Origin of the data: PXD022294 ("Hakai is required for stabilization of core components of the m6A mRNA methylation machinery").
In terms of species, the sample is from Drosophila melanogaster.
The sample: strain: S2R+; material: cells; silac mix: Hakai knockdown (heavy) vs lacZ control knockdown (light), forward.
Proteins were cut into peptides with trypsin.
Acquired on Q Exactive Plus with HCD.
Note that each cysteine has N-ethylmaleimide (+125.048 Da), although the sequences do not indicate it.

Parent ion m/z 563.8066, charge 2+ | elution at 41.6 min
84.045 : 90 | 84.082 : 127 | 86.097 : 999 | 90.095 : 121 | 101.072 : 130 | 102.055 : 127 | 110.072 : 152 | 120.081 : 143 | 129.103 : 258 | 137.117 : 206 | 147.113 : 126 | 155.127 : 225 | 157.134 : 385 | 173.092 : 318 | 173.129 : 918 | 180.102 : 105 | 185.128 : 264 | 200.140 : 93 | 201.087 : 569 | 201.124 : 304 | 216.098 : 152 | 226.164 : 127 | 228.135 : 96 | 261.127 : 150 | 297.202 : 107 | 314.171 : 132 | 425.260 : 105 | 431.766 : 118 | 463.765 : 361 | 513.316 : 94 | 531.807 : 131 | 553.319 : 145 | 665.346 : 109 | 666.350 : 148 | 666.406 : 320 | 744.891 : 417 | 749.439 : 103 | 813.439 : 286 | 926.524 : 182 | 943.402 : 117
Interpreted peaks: 155.127 y1 +K(+8) | 226.164 y2 +A | 297.202 y3 +A | 425.260 y4 +Q | 553.319 y5 +Q | 666.406 y6 +L | 813.439 y7 +M(ox) | 926.524 y8 +I | 463.765 y8^2 | 201.087 b2 +AE | 314.171 b3 +I | 137.117 y1-18 | 749.439 y7-64 | 431.766 y8-64^2 | 173.092 a2 | 531.807 precursor-64^2 | 261.127 int. IM(ox) | 84.045 Imm-E-18 | 86.097 Imm-L/I | 101.072 Imm-Q | 102.055 Imm-E
Matches:
  AEIM(ox)LQQAAK(+8)	0.99
Mods: oxidation on M4 and a heavy SILAC label on K10
Intensity explained: 54%
Backbone bonds with an ion: 8 of 9
Residues whose order the peaks leave open: A1-E2